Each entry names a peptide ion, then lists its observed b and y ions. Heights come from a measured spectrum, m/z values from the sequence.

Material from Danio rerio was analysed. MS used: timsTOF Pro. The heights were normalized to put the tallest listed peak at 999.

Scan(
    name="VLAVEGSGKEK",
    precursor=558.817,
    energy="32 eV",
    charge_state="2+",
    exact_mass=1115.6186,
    data=[
    (1017.557, 248, "y10"),
    (904.473, 999, "y9"),
    (833.436, 140, "y8"),
    (734.368, 299, "y7"),
    (605.325, 535, "y6"),
    (548.304, 242, "y5"),
    (461.272, 223, "y4"),
    (404.250, 95, "y3"),
    (284.197, 293, "b3"),
    (213.160, 267, "b2")
]
)

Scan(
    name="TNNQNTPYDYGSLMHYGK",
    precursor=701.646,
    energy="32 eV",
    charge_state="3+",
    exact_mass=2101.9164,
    data=[
    (1170.525, 302, "y10"),
    (1055.498, 220, "y9"),
    (1048.433, 229, "b9"),
    (944.420, 119, "y16++"),
    (933.406, 192, "b8"),
    (892.435, 238, "y8"),
    (887.399, 82, "y15++"),
    (835.413, 192, "y7"),
    (823.369, 367, "y14++"),
    (770.343, 440, "b7"),
    (766.348, 632, "y13++"),
    (748.381, 211, "y6"),
    (715.824, 220, "y12++"),
    (673.290, 229, "b6"),
    (667.298, 467, "y11++"),
    (635.297, 293, "y5"),
    (585.766, 999, "y10++"),
    (572.242, 339, "b5"),
    (528.253, 422, "y9++"),
    (504.257, 980, "y4"),
    (458.199, 669, "b4"),
    (446.721, 183, "y8++"),
    (418.210, 486, "y7++"),
    (367.198, 578, "y3"),
    (330.141, 422, "b3"),
    (216.098, 752, "b2")
]
)

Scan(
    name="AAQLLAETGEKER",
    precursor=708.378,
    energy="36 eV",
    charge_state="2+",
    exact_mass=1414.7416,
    data=[
    (1241.637, 155, "b12"),
    (1145.616, 775, "y10"),
    (1032.532, 190, "y9"),
    (919.448, 999, "y8"),
    (855.457, 190, "b9"),
    (848.411, 982, "y7"),
    (719.368, 310, "y6"),
    (697.388, 431, "b7"),
    (618.321, 413, "y5"),
    (568.345, 190, "b6"),
    (497.308, 190, "b5"),
    (432.257, 913, "y3"),
    (384.224, 551, "b4"),
    (271.140, 517, "b3")
]
)

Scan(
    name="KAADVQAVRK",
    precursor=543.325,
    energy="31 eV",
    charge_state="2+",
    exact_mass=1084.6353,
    data=[
    (957.548, 999, "y9"),
    (886.510, 407, "y8"),
    (815.473, 537, "y7"),
    (783.436, 796, "b8"),
    (700.446, 740, "y6"),
    (684.367, 185, "b7"),
    (613.330, 611, "b6"),
    (601.378, 906, "y5"),
    (485.272, 740, "b5"),
    (473.319, 703, "y4"),
    (402.282, 740, "y3"),
    (386.203, 721, "b4"),
    (303.214, 204, "y2"),
    (271.176, 500, "b3"),
    (200.139, 444, "b2")
]
)

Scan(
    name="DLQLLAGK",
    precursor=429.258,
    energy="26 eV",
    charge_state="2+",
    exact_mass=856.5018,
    data=[
    (742.482, 51, "y7"),
    (629.398, 187, "y6"),
    (583.345, 51, "b5"),
    (501.340, 698, "y5"),
    (470.261, 290, "b4"),
    (388.255, 783, "y4"),
    (357.177, 238, "b3"),
    (275.171, 999, "y3"),
    (229.118, 409, "b2"),
    (204.134, 664, "y2")
]
)

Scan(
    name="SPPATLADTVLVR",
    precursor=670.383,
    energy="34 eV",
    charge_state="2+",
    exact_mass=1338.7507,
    data=[
    (1252.726, 194, "y12"),
    (1155.673, 999, "y11"),
    (1058.620, 694, "y10"),
    (987.583, 389, "y9"),
    (886.536, 500, "y8"),
    (854.425, 416, "b9"),
    (773.452, 684, "y7"),
    (753.378, 407, "b8"),
    (702.414, 166, "y6"),
    (638.351, 278, "b7"),
    (587.388, 620, "y5"),
    (567.314, 416, "b6"),
    (486.340, 407, "y4"),
    (454.230, 759, "b5"),
    (387.271, 314, "y3"),
    (353.182, 83, "b4"),
    (282.145, 148, "b3")
]
)

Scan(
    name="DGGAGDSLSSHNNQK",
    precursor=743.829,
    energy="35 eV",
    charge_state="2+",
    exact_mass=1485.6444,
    data=[
    (1212.488, 256, "b13"),
    (1186.545, 146, "y11"),
    (1129.523, 134, "y10"),
    (1098.445, 439, "b12"),
    (1014.496, 463, "y9"),
    (984.402, 110, "b11"),
    (927.464, 390, "y8"),
    (847.343, 378, "b10"),
    (814.380, 682, "y7"),
    (760.311, 512, "b9"),
    (727.348, 500, "y6"),
    (673.279, 463, "b8"),
    (640.316, 573, "y5"),
    (560.195, 926, "b7"),
    (503.257, 682, "y4"),
    (473.163, 670, "b6"),
    (389.214, 560, "y3"),
    (358.136, 999, "b5"),
    (301.114, 828, "b4"),
    (275.171, 158, "y2"),
    (230.077, 512, "b3")
]
)

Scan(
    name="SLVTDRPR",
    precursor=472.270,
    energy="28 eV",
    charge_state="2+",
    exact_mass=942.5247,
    data=[
    (856.500, 40, "y7"),
    (769.420, 128, "b7"),
    (743.416, 309, "y6"),
    (672.367, 325, "b6"),
    (644.347, 289, "y5"),
    (543.300, 345, "y4"),
    (516.266, 269, "b5"),
    (428.273, 999, "y3"),
    (300.192, 160, "b3"),
    (272.172, 169, "y2"),
    (201.123, 217, "b2")
]
)

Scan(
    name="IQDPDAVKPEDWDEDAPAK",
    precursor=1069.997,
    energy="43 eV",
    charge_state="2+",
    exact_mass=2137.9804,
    data=[
    (1272.538, 215, "y11"),
    (1046.443, 196, "y9"),
    (931.416, 372, "y8"),
    (867.457, 176, "b8"),
    (739.362, 705, "b7"),
    (640.294, 960, "b6"),
    (630.309, 999, "y6"),
    (569.257, 490, "b5"),
    (501.267, 783, "y5"),
    (386.240, 901, "y4"),
    (357.177, 725, "b3"),
    (315.203, 666, "y3")
]
)

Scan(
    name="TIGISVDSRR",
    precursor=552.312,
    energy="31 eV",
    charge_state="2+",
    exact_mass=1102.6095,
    data=[
    (929.505, 155, "b9"),
    (889.485, 329, "y8"),
    (832.464, 379, "y7"),
    (773.404, 136, "b8"),
    (719.379, 714, "y6"),
    (686.372, 285, "b7"),
    (632.347, 267, "y5"),
    (533.279, 130, "y4"),
    (472.277, 56, "b5"),
    (418.252, 943, "y3"),
    (385.245, 74, "b4"),
    (331.220, 323, "y2"),
    (272.160, 999, "b3"),
    (215.139, 136, "b2")
]
)

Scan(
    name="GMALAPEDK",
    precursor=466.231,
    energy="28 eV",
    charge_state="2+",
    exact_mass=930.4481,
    data=[
    (874.434, 33, "y8"),
    (743.393, 240, "y7"),
    (672.356, 66, "y6"),
    (559.272, 359, "y5"),
    (488.235, 999, "y4"),
    (391.182, 153, "y3"),
    (373.190, 96, "b4"),
    (262.140, 115, "y2"),
    (260.106, 108, "b3")
]
)

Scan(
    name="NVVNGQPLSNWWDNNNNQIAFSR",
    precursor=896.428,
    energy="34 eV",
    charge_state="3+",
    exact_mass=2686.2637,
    data=[
    (1478.677, 166, "y12"),
    (1237.583, 999, "y21++"),
    (1038.488, 766, "y17++"),
    (835.442, 383, "y7"),
    (832.882, 583, "y13++"),
    (822.447, 150, "b8"),
    (739.842, 500, "y12++"),
    (721.399, 466, "y6"),
    (612.310, 166, "b6"),
    (593.341, 816, "y5"),
    (589.289, 166, "y10++"),
    (484.251, 782, "b5"),
    (480.257, 966, "y4"),
    (427.230, 533, "b4"),
    (409.219, 316, "y3"),
    (313.187, 833, "b3")
]
)

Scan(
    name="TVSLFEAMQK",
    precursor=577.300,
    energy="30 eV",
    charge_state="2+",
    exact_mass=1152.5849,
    data=[
    (953.476, 550, "y8"),
    (866.444, 571, "y7"),
    (753.360, 652, "y6"),
    (606.292, 489, "y5"),
    (477.249, 795, "y4"),
    (406.212, 856, "y3"),
    (401.239, 999, "b4"),
    (288.155, 958, "b3"),
    (275.171, 449, "y2")
]
)

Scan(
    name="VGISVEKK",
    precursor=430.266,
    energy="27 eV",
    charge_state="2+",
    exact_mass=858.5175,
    data=[
    (760.456, 939, "y7"),
    (713.419, 410, "b7"),
    (703.435, 487, "y6"),
    (590.351, 999, "y5"),
    (503.319, 427, "y4"),
    (404.250, 700, "y3"),
    (357.213, 393, "b4"),
    (275.208, 546, "y2")
]
)